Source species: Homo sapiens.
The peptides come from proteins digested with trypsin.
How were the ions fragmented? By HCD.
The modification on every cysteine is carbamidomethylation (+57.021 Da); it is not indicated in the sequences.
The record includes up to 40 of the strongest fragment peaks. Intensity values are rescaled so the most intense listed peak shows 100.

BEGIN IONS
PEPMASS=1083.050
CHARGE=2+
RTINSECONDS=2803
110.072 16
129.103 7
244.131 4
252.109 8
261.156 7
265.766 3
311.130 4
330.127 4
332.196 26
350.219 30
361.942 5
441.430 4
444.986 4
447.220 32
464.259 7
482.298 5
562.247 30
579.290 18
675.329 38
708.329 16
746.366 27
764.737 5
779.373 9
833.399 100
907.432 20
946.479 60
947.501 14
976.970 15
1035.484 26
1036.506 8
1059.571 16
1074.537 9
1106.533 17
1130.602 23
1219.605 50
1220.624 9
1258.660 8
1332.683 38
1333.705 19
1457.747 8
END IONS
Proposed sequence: LVHNN[+0.9840]EAQQAIISALDDANK, probability 95%
Elemental formula: C91H149N27O34
Calculated monoisotopic mass: 2164.0760 Da
Matched intensity: 89%
Cleavages seen: 17 of 19
Protein: Outer dynein arm-docking complex subunit 4 (ODAD4, Q96NG3)
Position in protein: 469-488
Taxon: Homo sapiens
Precursor neutral mass: 2164.085 Da
What each peak is:
| m/z | ion |
|---|---|
| 110.072 | imm. H |
| 129.103 | y1-H2O |
| 244.131 | y2-NH3 |
| 252.109 | int. HN |
| 261.156 | y2 |
| 332.196 | y3 |
| 350.219 | b3 |
| 447.220 | y4 |
| 464.259 | b4 |
| 562.247 | y5 |
| 579.290 | b5 |
| 675.329 | y6 |
| 708.329 | b6 |
| 746.366 | y7 |
| 779.373 | b7 |
| 833.399 | y8 |
| 907.432 | b8 |
| 946.479 | y9 |
| 976.970 | y18^2 |
| 1035.484 | b9 |
| 1059.571 | y10 |
| 1074.537 | precursor-NH3^2 |
| 1106.533 | b10 |
| 1130.602 | y11 |
| 1219.605 | b11 |
| 1258.660 | y12 |
| 1332.683 | b12 |
| 1457.747 | y14 |